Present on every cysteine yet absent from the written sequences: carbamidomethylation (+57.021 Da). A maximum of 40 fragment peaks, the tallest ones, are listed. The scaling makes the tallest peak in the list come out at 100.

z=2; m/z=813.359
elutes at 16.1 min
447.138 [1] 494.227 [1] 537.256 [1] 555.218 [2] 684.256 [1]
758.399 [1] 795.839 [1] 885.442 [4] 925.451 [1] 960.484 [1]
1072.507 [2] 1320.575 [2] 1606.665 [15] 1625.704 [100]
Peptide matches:
1) QLREETGAGMMDCK, 60%
Ions assigned: 684.256 y5 | 885.442 b8 | 537.256 b10²⁺ +GM | 925.451 b9-NH3 | 1625.704 p

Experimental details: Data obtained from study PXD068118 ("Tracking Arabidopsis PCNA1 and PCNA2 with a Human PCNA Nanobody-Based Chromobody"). The sample was taken from Arabidopsis thaliana. Conditions of this sample: material: flower buds; genotype: pPCNA1-PCNA1-TagRFP expressing; treatment: pull-down with RFP-Trap; extract: formaldehyde cross-linked RFP-Trap immunoprecipitate. enzyme=trypsin. MS used: timsTOF Pro 2.